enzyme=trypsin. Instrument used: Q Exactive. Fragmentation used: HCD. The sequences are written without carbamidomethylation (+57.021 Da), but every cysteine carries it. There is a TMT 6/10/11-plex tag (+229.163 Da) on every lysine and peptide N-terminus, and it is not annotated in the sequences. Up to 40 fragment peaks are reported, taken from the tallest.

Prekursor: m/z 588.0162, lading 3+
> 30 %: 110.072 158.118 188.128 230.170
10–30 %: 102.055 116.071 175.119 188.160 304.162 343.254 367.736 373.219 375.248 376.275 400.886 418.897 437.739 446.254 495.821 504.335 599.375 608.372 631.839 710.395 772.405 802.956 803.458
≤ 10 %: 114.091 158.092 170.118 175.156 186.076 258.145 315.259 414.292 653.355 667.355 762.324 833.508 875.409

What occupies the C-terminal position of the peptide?
K, lysine.

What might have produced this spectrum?
  LANEDKEQK (99%)

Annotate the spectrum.
mz,ion
376.275,y(1)
504.335,y(2)
495.821,y(4)^2+
710.395,y(8)^2+
343.254,b(1)
414.292,b(2)
772.405,b(5)
315.259,a(1)
102.055,immonium E
230.170,whole tag

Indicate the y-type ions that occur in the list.
y1, y2, y4 and y8.

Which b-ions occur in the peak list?
b1, b2 and b5.